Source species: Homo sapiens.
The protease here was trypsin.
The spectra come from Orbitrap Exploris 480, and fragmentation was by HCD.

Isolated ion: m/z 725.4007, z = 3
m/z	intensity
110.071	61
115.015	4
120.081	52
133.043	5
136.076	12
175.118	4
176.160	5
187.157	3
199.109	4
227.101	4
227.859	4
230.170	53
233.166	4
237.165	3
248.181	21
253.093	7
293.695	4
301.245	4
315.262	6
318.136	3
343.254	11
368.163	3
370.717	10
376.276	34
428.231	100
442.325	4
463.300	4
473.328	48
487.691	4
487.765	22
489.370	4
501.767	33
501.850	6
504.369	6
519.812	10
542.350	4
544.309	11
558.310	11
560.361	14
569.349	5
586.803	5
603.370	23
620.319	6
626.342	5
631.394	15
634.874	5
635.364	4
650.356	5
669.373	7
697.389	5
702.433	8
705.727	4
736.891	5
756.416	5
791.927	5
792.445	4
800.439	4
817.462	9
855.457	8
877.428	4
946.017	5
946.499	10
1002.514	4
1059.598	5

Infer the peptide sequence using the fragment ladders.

Given a precursor m/z of 725.4007 and a charge of 3+, the neutral mass equals 2173.180 Da.

y series | from C-terminus | start H2O + H+ (19.018):
y1 376.276: +357.258 = K(+229.16)
y2 473.328: +97.052 = P
y3 560.361: +87.033 = S
y4 631.394: +71.033 = A
y5 702.433: +71.039 = A
y6 817.462: +115.029 = D
y7 946.499: +129.037 = E
y8 1059.598: +113.099 = L/I
MH+ minus the last y ion: 1114.59 = a gap of unknown composition

From a start of one proton (1.007), the b ions read from the N-terminal end:
b1 343.254: +342.247 = L/I with the terminal +229.16
b3 603.370: +260.116 = a gap that could be L/I + M(+15.99), or P + Y
b5 855.457: +252.087 = a gap that could be D + H
b6 1002.514: +147.057 = F

Joining the ladders at b 1002.514 and y 1059.598: 113.08 = L/I

The steps fix (+229.16)-L[260.116][252.087]FLLEDAASPK(+229.16), where a mass stands for residues that they leave open. L is written for L/I.

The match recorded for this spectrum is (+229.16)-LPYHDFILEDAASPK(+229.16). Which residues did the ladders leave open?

260.116 Da is PY, whose residues add up to 260.116.
252.087 Da is HD, whose residues add up to 252.086.
Total: 2173.183 Da calculated, 2173.180 Da from the precursor.

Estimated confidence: 99%
Fragment matches:
* 110.071 = immonium H
* 120.081 = immonium F
* 136.076 = immonium Y
* 230.170 = intact tag
* 237.165 = y2++
* 253.093 = HD internal
* 315.262 = a1
* 343.254 = b1
* 370.717 = b4++
* 376.276 = y1
* 428.231 = b5++
* 473.328 = y2
* 501.767 = b6++
* 542.350 = y3-H2O
* 558.310 = b7++
* 560.361 = y3
* 603.370 = b3
* 631.394 = y4
* 702.433 = y5
* 736.891 = b10++
* 800.439 = y6-NH3
* 817.462 = y6
* 855.457 = b5
* 946.499 = y7
* 1002.514 = b6
* 1059.598 = y8